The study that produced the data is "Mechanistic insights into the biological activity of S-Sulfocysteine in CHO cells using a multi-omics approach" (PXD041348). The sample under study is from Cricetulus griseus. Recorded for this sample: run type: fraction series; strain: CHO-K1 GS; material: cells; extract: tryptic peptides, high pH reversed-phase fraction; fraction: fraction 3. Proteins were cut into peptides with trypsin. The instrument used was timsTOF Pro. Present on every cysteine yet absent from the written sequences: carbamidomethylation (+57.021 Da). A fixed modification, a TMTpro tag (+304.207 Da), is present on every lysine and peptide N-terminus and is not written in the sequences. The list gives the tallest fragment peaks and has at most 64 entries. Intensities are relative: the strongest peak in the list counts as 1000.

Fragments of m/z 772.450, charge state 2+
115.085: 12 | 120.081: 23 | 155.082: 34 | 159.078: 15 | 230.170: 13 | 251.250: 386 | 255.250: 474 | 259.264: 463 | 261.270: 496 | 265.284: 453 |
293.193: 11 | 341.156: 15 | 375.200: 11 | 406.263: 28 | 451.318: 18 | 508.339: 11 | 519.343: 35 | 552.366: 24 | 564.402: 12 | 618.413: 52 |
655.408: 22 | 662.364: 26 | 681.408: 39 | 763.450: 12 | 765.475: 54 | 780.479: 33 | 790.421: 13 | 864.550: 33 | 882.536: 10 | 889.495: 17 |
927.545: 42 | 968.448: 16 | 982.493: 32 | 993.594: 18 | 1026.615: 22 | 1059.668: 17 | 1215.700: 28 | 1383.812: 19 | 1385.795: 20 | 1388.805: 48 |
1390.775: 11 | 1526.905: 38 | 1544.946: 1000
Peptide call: EIDQVFGK - 90%
Mods: only the fixed ones
Calculated monoisotopic mass: 1542.8903 Da
Cleavages seen: 5 of 7
Observed mass: 1542.885 Da
Interpreted peaks: {"Imm-F": 120.081, "a1": 406.263, "y1": 451.318, "y2": 508.339, "a2": 519.343, "y3": 655.408, "b3": 662.364, "precursor-H2O^2": 763.450, "b4": 790.421, "y5": 882.536, "b5": 889.495}
Likely co-fragmented peptide: TIVFVETK, charge 2, m/z 772.98; its peaks: y2 552.366, b3 618.413, y3 681.408, b4 765.475, y4 780.479, b5 864.550, y5 927.545, b6 993.594, y6 1026.615